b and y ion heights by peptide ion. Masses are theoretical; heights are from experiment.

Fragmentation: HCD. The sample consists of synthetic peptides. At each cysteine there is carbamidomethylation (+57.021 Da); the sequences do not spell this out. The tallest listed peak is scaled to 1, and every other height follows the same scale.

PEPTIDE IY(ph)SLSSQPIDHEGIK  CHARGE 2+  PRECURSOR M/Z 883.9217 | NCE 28
147.113  0.08 = y1
317.218  0.05 = y3
357.121  0.31 = b2
444.153  0.28 = b3
557.237  0.24 = b4
583.320  0.09 = y5
644.269  0.08 = b5
698.347  0.08 = y6
705.865  0.25 = y13^2
810.869  0.06 = b14^2
827.380  0.10 = y14^2
859.360  0.10 = b7
908.484  1.00 = y8
1036.542  0.06 = y9
1123.574  0.24 = y10
1210.606  0.38 = y11
1410.722  0.08 = y13

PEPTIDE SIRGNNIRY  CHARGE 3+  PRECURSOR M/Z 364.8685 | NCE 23
179.116  0.03 = b3^2
182.081  0.09 = y1
201.123  0.05 = b2
226.137  0.02 = y3^2
264.648  0.04 = b5^2
283.158  0.02 = y4^2
321.670  0.06 = b6^2
338.182  0.76 = y2
357.224  0.02 = b3
414.246  0.04 = b4
446.741  1.00 = y7^2
451.266  0.40 = y3
456.262  0.07 = b8^2
503.283  0.27 = y8^2
528.289  0.25 = b5
565.309  0.16 = y4
642.332  0.31 = b6
736.374  0.02 = y6

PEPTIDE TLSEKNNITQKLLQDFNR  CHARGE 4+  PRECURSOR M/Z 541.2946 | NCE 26
175.119  0.02 = y1
215.139  0.26 = b2
289.162  0.02 = y2
340.162  0.02 = y5^2
394.201  0.02 = b7^2
421.567  0.02 = y10^3
436.230  0.06 = y3
450.743  0.03 = b8^2
517.293  0.07 = y8^2
535.290  0.02 = y13^3
551.257  0.12 = y4
577.988  0.10 = y14^3
581.322  0.10 = y9^2
621.002  0.03 = y15^3
631.846  0.70 = y10^2
650.013  1.00 = y16^3
673.352  0.02 = b6
679.316  0.14 = y5
685.886  0.02 = b12^2
687.708  0.07 = y17^3
688.388  0.14 = y11^2
742.428  0.02 = b13^2
745.410  0.12 = y12^2
787.394  0.07 = b7
792.400  0.08 = y6
866.479  0.06 = y14^2
900.479  0.01 = b8
905.484  0.05 = y7
1033.579  0.02 = y8

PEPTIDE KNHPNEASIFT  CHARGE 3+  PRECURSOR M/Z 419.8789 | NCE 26
120.066  1.00 = y1
243.145  0.01 = b2
267.134  0.18 = y2
296.154  0.01 = b5^2
360.675  0.02 = b6^2
380.204  0.19 = b3
396.193  0.12 = b7^2
496.251  0.29 = b9^2
569.786  0.04 = b10^2
720.342  0.03 = b6
791.379  0.05 = b7
878.425  0.24 = y8
991.496  0.18 = b9

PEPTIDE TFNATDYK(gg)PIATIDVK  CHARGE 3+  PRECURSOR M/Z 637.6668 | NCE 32
147.113  0.11 = y1
246.181  0.26 = y2
249.123  0.19 = b2
361.208  0.11 = y3
363.166  0.10 = b3
428.761  0.10 = y8^2
434.203  0.07 = b4
474.292  0.07 = y4
535.251  0.02 = b5
549.830  0.05 = y9^2
575.340  0.15 = y5
631.361  0.03 = y10^2
646.377  0.34 = y6
650.278  0.06 = b6
688.875  0.01 = y11^2
739.398  0.02 = y12^2
759.461  0.10 = y7
774.917  0.03 = y13^2
813.341  0.05 = b7
831.938  0.02 = y14^2
856.514  1.00 = y8
1055.479  0.02 = b8
1098.652  0.06 = y9
1261.715  0.02 = y10
1376.742  0.02 = y11
1477.790  0.01 = y12

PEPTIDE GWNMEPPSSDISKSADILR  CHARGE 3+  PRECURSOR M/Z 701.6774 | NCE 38
175.119  0.30 = y1
244.108  0.44 = b2
288.203  0.04 = y2
358.151  0.22 = b3
401.287  0.33 = y3
445.259  0.02 = y8^2
501.801  0.01 = y9^2
516.314  0.02 = y4
587.351  0.06 = y5
602.830  0.07 = y11^2
646.346  0.11 = y12^2
674.383  0.27 = y6
694.873  0.49 = y13^2
743.399  1.00 = y14^2
802.478  0.14 = y7
889.510  0.43 = y8
1002.594  0.22 = y9
1117.621  0.07 = y10
1204.653  0.06 = y11
1291.685  0.14 = y12
1388.738  0.17 = y13
1485.791  0.04 = y14

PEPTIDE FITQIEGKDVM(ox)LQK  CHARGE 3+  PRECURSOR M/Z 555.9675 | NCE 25
261.160  0.11 = b2
362.207  0.01 = b3
467.755  0.03 = y8^2
532.276  0.02 = y9^2
588.818  0.07 = y10^2
652.848  0.05 = y11^2
703.371  1.00 = y12^2
749.386  0.01 = y6
759.913  0.09 = y13^2
934.503  0.02 = y8
1063.545  0.02 = y9
1176.629  0.01 = y10

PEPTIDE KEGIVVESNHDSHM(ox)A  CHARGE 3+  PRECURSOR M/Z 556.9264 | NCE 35
237.090  1.00 = y2
258.145  0.55 = b2
315.166  0.15 = b3
357.137  0.24 = y6^2
414.159  0.15 = y7^2
428.250  0.18 = b4
457.675  0.27 = y8^2
461.181  0.24 = y4
527.319  0.18 = b5
571.730  0.24 = y10^2
576.208  0.33 = y5
604.799  0.30 = b11^2
621.264  0.61 = y11^2
626.387  0.15 = b6
706.317  0.61 = y13^2
716.844  0.48 = b13^2
770.838  0.30 = y14^2
914.342  0.21 = y8
1043.385  0.18 = y9
1142.453  0.24 = y10

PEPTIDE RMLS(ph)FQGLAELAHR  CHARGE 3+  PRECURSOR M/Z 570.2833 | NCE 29
175.119  0.13 = y1
192.111  0.02 = y3^2
201.120  0.02 = b3^2
248.653  0.05 = y4^2
288.149  0.02 = b2
312.178  0.11 = y2
313.174  0.06 = y5^2
348.693  0.18 = y6^2
383.215  0.34 = y3
401.233  0.05 = b3
405.235  0.04 = y7^2
433.746  0.10 = y8^2
450.694  0.08 = b7^2
496.299  0.36 = y4
497.775  0.02 = y9^2
507.236  0.03 = b8^2
625.342  0.50 = y5
696.379  1.00 = y6
809.463  0.11 = y7
843.358  0.09 = b6
866.484  0.39 = y8
900.380  0.45 = b7
1013.464  0.08 = b8
1084.501  0.03 = b9
1213.544  0.06 = b10

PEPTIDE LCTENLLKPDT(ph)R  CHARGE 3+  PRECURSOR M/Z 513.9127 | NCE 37
175.119  1.00 = y1
274.122  0.44 = b2
284.610  0.10 = y4^2
568.213  0.43 = y4
618.255  0.51 = b5
696.308  0.24 = y5
731.339  0.16 = b6
809.392  0.19 = y6
1069.571  0.10 = b9

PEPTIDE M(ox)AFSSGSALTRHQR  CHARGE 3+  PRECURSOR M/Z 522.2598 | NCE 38
175.119  0.34 = y1
219.080  0.23 = b2
303.178  0.04 = y2
349.196  0.02 = y5^2
366.148  0.10 = b3
405.738  0.02 = y6^2
440.236  0.14 = y3
484.773  0.05 = y8^2
513.284  0.20 = y9^2
556.800  0.41 = y10^2
600.316  1.00 = y11^2
673.850  0.84 = y12^2
695.830  0.02 = b13^2
709.368  0.29 = y13^2